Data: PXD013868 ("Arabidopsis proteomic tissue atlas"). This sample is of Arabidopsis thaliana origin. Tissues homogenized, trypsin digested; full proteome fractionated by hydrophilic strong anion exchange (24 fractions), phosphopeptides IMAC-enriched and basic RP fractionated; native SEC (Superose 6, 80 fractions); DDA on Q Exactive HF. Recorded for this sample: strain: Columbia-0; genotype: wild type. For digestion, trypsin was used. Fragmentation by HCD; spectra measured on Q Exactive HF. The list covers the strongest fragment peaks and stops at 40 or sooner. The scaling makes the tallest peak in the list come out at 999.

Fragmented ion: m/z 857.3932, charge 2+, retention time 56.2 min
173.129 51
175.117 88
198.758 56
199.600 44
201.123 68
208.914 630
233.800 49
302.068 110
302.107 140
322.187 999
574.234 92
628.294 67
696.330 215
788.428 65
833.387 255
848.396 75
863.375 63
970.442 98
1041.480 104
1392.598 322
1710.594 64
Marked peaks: 175.117 (y1+ +R), 322.187 (y2+ +F), 696.330 (y6+), 833.387 (y7+ +H), 970.442 (y8+ +H), 1041.480 (y9+ +A), 628.294 (y11++ +DV), 201.123 (b2+ +SL), 574.234 (b5+ +EED), 1392.598 (b13+), 863.375 (b8-H2O+), 173.129 (a2+), 848.396 (parent-H2O++)
Peptide call: SLEEDVAHHTTGDFR
Match confidence: 99%
Runners-up: none in contention
Theoretical neutral mass: 1712.7754 Da; Bond coverage: 9 of 14; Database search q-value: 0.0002; Species: Arabidopsis thaliana; Measured neutral mass: 1712.772 Da; Order taken from the database: S1-L2, T10-D13